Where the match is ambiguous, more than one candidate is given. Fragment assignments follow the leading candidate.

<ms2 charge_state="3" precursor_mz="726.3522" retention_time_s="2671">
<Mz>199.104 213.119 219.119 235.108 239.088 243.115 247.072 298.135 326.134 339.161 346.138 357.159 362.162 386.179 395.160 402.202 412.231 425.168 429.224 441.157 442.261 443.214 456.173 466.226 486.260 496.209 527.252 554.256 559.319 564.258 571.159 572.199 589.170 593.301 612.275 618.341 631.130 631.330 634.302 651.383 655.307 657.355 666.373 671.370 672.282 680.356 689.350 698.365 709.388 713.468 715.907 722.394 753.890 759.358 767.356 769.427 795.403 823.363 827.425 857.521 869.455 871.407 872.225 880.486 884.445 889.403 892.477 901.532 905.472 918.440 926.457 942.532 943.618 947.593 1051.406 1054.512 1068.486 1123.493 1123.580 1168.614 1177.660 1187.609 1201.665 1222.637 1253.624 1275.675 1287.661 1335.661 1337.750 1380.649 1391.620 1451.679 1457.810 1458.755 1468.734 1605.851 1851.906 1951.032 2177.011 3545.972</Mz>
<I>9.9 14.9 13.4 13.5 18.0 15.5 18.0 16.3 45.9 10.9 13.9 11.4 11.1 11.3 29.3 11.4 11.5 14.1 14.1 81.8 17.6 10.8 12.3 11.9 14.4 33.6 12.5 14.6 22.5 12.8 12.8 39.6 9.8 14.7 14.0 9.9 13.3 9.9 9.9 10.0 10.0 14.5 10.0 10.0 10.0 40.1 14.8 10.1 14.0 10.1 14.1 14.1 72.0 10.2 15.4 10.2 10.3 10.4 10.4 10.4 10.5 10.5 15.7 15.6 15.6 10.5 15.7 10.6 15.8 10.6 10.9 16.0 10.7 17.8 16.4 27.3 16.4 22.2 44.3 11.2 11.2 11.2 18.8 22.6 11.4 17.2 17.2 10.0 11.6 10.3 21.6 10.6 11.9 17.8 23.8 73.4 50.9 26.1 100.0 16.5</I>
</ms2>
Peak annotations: p at 2177.011 | b4 at 441.157 | y14 at 1605.851 | y13 2+ at 753.890 | y16 at 1851.906 | b3 at 326.134 | y12 2+ at 680.356 | b5 at 572.199 | y17 at 1951.032 | b10 at 1123.493 | y10 at 1201.665 | a3 at 298.135 | y7-H2O at 767.356 | y18 3+ at 689.350 | internal-VDM at 346.138 | internal-KASD at 402.202 | y16 2+ at 926.457 | b8 at 889.403 | y12-H2O 2+ at 671.370
Peptide call: (-17.03)-QDVDMVFASFIRKASDVHE
Match probability: 0.99
Runners-up: -
Chemical formula: C96H145N25O31S | Precursor error: +4.1 ppm | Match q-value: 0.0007 | Species: Homo sapiens

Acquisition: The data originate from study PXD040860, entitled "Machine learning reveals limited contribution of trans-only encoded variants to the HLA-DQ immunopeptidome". Biological source: Homo sapiens. Recorded for this sample: run type: fraction series; strain: IHW09013; material: HLA-homozygous B lymphoblastoid cells; medium: RPMI with 15% fetal bovine serum and sodium pyruvate; extract: HLA-DQ-bound peptides (SPVL3 antibody affinity eluate); fraction: RP-HPLC fraction 27. The peptides under study were measured in the absence of a protease digestion step. MS instrument: TripleTOF 5600.